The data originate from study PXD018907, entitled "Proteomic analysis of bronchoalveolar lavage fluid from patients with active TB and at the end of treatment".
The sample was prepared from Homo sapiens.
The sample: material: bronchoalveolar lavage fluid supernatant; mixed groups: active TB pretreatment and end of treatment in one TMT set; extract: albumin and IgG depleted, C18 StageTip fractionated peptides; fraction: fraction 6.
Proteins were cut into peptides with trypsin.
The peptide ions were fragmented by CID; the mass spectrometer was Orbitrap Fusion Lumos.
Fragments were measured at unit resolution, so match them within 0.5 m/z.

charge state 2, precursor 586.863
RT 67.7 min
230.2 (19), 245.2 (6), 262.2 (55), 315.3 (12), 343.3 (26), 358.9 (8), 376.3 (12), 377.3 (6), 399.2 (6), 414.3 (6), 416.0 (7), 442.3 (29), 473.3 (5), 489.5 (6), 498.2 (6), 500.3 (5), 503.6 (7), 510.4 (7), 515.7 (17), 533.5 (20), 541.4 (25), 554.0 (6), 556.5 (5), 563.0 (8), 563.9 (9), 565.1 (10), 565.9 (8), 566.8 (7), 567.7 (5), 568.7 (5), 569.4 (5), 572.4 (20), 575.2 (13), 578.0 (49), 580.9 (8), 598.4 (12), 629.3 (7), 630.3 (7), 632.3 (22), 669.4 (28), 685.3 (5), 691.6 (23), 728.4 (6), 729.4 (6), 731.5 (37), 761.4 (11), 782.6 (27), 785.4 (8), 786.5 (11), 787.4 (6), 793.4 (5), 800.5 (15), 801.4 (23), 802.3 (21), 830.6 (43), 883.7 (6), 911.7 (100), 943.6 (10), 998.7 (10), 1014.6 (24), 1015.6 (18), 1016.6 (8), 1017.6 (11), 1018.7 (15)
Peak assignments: 262.2 -> y2, 575.2 -> y5, 632.3 -> y6, 731.5 -> y7, 830.6 -> y8, 343.3 -> b1, 442.3 -> b2, 541.4 -> b3, 598.4 -> b4, 669.4 -> b5, 782.6 -> b6, 911.7 -> b7, 998.7 -> b8, 245.2 -> y2-17, 315.3 -> a1, 414.3 -> a2, 883.7 -> a7, 578.0 -> parent-18(2+)
Rank 1: [TMT6plex]-LVVGALESR, probability 99%
Mods: a TMT 6/10/11-plex tag on the N-terminus | Calculated monoisotopic mass: 1171.7128 Da | Cleavages seen: 8 of 8 | Species: Homo sapiens | Stretches of unproven order: none